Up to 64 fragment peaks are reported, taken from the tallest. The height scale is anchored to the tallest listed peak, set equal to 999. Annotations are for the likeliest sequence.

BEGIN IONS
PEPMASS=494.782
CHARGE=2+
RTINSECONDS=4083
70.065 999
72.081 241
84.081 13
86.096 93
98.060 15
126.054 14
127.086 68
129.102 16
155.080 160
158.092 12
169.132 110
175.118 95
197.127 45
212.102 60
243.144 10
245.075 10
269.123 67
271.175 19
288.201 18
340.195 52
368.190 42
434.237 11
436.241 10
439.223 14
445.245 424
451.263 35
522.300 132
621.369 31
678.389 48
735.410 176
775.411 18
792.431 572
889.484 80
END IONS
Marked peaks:
70.065	imm(P)
72.081	imm(V)
86.096	imm(L/I)
127.086	internal PG-CO
155.080	internal PG
158.092	y1-NH3
169.132	a2
175.118	y1
197.127	b2
212.102	internal PGG
269.123	internal PGGG
271.175	y2-NH3
288.201	y2
340.195	a5
368.190	b5
434.237	y3-NH3
445.245	y9²⁺
451.263	y3
522.300	y4
621.369	y5
678.389	y6
735.410	y7
775.411	y8-NH3
792.431	y8
889.484	y9
Suggested sequence: VPGGGVAYLR, confident
Modified residues: none
Share of listed intensity explained: 97%
Source protein: Chaperonin GroEL (groEL, A0A0K2G9S5)
Protein positions: 411-420
Taxon: Nitrospira moscoviensis
Termini: one end was not made by the enzyme
Residues whose order the peaks leave open: none

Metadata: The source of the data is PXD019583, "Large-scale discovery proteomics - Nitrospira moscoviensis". The sample is from Nitrospira moscoviensis. Experimental condition: run type: fraction series; strain: M-1; genome: NZ_CP011801.1; material: cells; medium: NOB mineral salts medium with nitrite; setting: membrane bioreactor, steady state; extract: soluble protein fraction, high pH reversed-phase fractionated; fraction: high pH fraction 4. The digest was prepared with trypsin. For these measurements the instrument was Q Exactive.